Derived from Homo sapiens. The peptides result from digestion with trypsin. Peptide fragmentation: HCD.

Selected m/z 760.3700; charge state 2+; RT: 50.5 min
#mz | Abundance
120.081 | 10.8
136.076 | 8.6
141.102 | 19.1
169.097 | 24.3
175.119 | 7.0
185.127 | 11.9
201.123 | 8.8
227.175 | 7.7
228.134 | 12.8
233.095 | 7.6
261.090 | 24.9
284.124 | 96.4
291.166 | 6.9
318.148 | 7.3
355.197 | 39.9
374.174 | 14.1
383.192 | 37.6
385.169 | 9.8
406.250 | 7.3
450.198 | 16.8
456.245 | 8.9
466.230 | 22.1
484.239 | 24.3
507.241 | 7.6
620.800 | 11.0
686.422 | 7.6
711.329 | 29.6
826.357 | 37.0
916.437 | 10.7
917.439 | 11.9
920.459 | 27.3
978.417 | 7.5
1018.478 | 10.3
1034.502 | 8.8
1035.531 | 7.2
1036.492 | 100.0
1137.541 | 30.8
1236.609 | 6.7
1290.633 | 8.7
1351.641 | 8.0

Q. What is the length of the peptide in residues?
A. 15 residues long.

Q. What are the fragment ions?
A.
120.08: immonium F
141.10: a2
169.10: b2
201.12: int VT
284.12: b3
291.17: y3
355.20: a4
383.19: b4
456.25: a5
466.23: b5-H2O
484.24: b5
507.24: y5
711.33: y7
826.36: y8
1018.48: y10-H2O
1036.49: y10
1137.54: y11
1236.61: y12
1351.64: y13

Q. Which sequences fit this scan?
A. PADVTPLN(+0.98)GFSEGSK - 99%